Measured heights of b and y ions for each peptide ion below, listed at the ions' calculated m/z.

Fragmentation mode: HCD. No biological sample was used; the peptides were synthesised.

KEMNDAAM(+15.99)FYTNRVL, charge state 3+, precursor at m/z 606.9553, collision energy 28
  "132.102","13" [y1]
  "301.685","3" [y5++]
  "345.150","7" [b6++]
  "380.668","15" [b7++]
  "383.216","6" [y6++]
  "387.271","4" [y3]
  "454.186","24" [b8++]
  "456.751","5" [y7++]
  "501.314","20" [y4]
  "503.228","4" [b4]
  "530.268","8" [y8++]
  "602.362","100" [y5]
  "618.255","12" [b5]
  "689.292","23" [b6]
  "760.329","71" [b7]
  "765.425","67" [y6]
  "794.848","14" [b13++]
  "844.382","10" [b14++]
  "907.365","31" [b8]
  "912.494","53" [y7]
  "1054.433","18" [b9]
  "1059.529","5" [y8]

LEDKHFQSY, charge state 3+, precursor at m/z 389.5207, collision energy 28
  "182.081","100" [y1]
  "243.134","37" [b2]
  "269.113","40" [y2]
  "312.161","1" [b5++]
  "358.161","6" [b3]
  "385.695","4" [b6++]
  "449.725","18" [b7++]
  "462.714","17" [y7++]
  "493.241","29" [b8++]
  "527.235","32" [y8++]
  "544.240","2" [y4]
  "623.315","5" [b5]
  "681.299","3" [y5]
  "770.383","8" [b6]
  "809.394","2" [y6]

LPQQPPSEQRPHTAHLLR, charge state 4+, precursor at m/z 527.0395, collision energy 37
  "175.119","24" [y1]
  "211.144","7" [b2]
  "269.677","15" [y4++]
  "288.203","7" [y2]
  "305.195","3" [y5++]
  "339.203","4" [b3]
  "355.719","4" [y6++]
  "401.287","16" [y3]
  "410.239","4" [y10+++]
  "467.261","6" [b4]
  "472.775","3" [y8++]
  "514.615","27" [y13+++]
  "538.346","18" [y4]
  "546.966","58" [y14+++]
  "564.314","1" [b5]
  "609.383","9" [y5]
  "614.855","18" [y10++]
  "679.376","8" [y11++]
  "698.360","1" [b12++]
  "710.431","6" [y6]
  "722.892","32" [y12++]
  "771.418","100" [y13++]
  "819.945","60" [y14++]
  "847.490","1" [y7]
  "883.974","3" [y15++]
  "944.542","9" [y8]

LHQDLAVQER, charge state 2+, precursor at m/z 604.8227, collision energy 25
  "175.119","4" [y1]
  "251.150","96" [b2]
  "304.162","3" [y2]
  "379.209","18" [b3]
  "432.220","7" [y3]
  "479.751","2" [y8++]
  "494.236","8" [b4]
  "531.289","8" [y4]
  "548.281","80" [y9++]
  "602.326","15" [y5]
  "607.320","9" [b5]
  "678.357","6" [b6]
  "715.410","11" [y6]
  "777.425","4" [b7]
  "830.437","28" [y7]
  "958.495","100" [y8]
  "1034.526","2" [b9]

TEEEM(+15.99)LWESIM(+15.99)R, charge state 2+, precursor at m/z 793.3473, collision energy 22
  "175.119","15" [y1]
  "231.098","38" [b2]
  "322.154","25" [y2]
  "360.140","20" [b3]
  "435.238","12" [y3]
  "489.183","18" [b4]
  "522.270","79" [y4]
  "549.260","3" [y8++]
  "613.781","6" [y9++]
  "636.218","22" [b5]
  "651.313","87" [y5]
  "678.302","34" [y10++]
  "742.823","5" [y11++]
  "749.302","42" [b6]
  "837.392","100" [y6]
  "935.382","25" [b7]
  "950.476","37" [y7]
  "1064.424","25" [b8]
  "1097.512","24" [y8]
  "1151.456","4" [b9]
  "1226.554","21" [y9]
  "1264.540","3" [b10]
  "1355.597","19" [y10]
  "1411.576","3" [b11]